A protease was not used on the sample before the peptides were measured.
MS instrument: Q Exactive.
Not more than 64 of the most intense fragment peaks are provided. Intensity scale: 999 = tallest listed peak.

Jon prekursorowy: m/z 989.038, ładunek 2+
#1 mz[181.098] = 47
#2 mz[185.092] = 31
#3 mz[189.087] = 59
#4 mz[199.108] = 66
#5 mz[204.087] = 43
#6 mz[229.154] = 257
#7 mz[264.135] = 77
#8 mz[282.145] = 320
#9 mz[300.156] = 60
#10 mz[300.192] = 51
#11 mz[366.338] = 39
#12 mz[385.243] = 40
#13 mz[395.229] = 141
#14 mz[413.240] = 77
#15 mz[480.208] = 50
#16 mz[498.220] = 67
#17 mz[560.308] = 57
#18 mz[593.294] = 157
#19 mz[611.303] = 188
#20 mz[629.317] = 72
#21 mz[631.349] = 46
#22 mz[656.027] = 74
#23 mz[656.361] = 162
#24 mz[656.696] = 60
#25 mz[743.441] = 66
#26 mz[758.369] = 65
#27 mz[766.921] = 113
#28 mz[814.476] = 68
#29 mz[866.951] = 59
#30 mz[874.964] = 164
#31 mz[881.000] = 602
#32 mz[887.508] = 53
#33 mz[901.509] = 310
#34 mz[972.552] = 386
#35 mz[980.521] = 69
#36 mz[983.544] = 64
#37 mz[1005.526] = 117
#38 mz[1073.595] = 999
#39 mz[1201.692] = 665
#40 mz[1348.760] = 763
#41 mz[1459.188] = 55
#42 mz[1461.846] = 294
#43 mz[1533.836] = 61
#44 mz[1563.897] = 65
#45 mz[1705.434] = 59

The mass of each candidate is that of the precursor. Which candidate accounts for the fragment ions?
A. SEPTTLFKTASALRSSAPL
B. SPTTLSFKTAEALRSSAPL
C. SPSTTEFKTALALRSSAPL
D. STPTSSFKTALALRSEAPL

Answer: A (SEPTTLFKTASALRSSAPL). Looking at matched b and y ions, we get 14 for A, 6 for B, 6 for C and 4 for D.

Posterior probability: 0.99
Fragment matches:
m/z 229.15: y2
m/z 300.19: y3
m/z 743.44: y7
m/z 814.48: y8
m/z 901.51: y9
m/z 972.55: y10
m/z 1073.60: y11
m/z 1201.69: y12
m/z 1348.76: y13
m/z 1461.85: y14
m/z 881.00: y17++
m/z 629.32: b6
m/z 1005.53: b9
m/z 874.96: b17++
m/z 498.22: b5-H2O
m/z 611.30: b6-H2O
m/z 758.37: b7-H2O
m/z 189.09: a2
m/z 980.52: prec-NH3++
m/z 181.10: internal PT-H2O
m/z 199.11: internal PT
m/z 282.15: internal PTT-H2O
m/z 300.16: internal PTT
m/z 413.24: internal PTTL
m/z 560.31: internal PTTLF